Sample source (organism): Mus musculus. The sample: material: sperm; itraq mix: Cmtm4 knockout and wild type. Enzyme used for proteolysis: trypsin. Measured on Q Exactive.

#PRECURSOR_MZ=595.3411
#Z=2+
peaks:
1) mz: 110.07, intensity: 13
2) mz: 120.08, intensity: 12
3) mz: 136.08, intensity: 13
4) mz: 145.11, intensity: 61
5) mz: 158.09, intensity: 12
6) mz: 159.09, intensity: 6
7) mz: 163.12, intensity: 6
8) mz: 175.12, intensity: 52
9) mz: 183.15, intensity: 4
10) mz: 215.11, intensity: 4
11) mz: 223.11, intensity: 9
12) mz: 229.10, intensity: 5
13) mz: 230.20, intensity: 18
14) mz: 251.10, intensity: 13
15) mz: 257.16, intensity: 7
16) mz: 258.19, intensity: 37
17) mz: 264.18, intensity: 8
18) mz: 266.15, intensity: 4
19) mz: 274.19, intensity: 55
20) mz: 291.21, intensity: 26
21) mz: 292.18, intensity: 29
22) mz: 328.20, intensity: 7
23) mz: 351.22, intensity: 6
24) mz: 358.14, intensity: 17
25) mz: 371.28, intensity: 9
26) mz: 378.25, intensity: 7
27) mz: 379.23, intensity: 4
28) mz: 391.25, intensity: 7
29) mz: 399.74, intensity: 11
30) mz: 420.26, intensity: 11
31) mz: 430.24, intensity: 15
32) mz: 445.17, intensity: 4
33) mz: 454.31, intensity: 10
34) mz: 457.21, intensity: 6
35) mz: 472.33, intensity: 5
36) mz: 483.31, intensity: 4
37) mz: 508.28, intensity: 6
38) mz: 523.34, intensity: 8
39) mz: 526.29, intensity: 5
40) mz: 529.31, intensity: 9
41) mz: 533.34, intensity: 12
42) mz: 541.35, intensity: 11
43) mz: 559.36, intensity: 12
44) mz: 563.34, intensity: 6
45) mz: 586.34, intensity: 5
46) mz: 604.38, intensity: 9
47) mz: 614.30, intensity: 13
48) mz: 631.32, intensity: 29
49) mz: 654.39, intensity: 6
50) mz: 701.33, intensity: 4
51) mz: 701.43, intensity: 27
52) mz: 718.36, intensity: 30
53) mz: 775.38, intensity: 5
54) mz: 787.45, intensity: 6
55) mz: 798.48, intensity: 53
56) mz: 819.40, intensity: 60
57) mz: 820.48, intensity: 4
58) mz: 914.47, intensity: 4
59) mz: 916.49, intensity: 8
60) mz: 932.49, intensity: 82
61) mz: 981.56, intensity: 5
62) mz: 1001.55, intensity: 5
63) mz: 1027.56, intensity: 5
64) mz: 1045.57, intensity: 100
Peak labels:
mz,ion
145.11,whole tag
158.09,y1-NH3
175.12,y1
229.10,int(PM)
230.20,a1
257.16,y2-NH3
258.19,b1
274.19,y2
358.14,int(PME)
371.28,b2
445.17,int(SPME)
454.31,b3-H2O
457.21,int(PMEV)
472.33,b3
541.35,b4-H2O
559.36,b4
586.34,prec-H2O(2+)
614.30,y5-NH3
631.32,y5
701.33,y6-NH3
718.36,y6
787.45,b6
819.40,y7
914.47,y8-H2O
916.49,b7
932.49,y8
Putative IDs:
  (itraq4)-LLTSPMEVR | 99%
Modifications: an iTRAQ 4-plex tag on the N-terminus
Elemental formula: C49[13C]3H92N13[15N]O15S
Calculated mass: 1188.6658 Da
Error: +1.5 ppm
Explained intensity: 54%
Bond coverage: 7 of 8
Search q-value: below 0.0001
From protein: Dynein regulatory complex protein 10 (Iqcd, Q9D3V1)
Location: 195-203
Precursor neutral mass: 1188.668 Da
Order not fixed by the main ion series: P5-M6